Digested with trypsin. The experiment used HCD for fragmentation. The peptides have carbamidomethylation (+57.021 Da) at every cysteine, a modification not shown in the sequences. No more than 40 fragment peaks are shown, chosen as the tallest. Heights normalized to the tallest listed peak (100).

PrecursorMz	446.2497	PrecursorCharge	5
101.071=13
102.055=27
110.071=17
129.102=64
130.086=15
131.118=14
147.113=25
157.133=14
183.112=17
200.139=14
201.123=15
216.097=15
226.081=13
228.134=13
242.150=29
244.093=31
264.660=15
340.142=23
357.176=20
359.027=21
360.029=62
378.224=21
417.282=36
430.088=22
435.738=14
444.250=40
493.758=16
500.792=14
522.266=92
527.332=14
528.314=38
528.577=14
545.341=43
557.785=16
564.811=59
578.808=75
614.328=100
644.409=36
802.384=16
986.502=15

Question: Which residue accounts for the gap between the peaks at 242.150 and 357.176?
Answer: The separation is 115.026, consistent with aspartate (D) at residue mass 115.027.

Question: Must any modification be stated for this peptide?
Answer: No, none to report.

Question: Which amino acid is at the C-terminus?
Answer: Lysine [K].

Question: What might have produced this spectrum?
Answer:
1) IQDLEHHLGLALNEVQAAKK | secure

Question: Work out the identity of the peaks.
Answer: {"Imm-Q": 101.071, "Imm-E": 102.055, "Imm-H": 110.071, "y1-H2O": 129.102, "y1-NH3": 130.086, "y1": 147.113, "int AK": 200.139, "int QD-CO": 216.097, "int LN": 228.134, "b2": 242.150, "int QD": 244.093, "y5-NH3^2+": 264.660, "b3": 357.176, "y7-H2O^2+": 378.224, "y4": 417.282, "y8-NH3^2+": 435.738, "y8^2+": 444.250, "b8^2+": 493.758, "y9^2+": 500.792, "b9^2+": 522.266, "y5-NH3": 528.314, "y5": 545.341, "b10^2+": 578.808, "b11^2+": 614.328, "y6": 644.409, "b8": 986.502}

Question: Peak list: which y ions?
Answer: y1, y4, y5, y6, y8 and y9.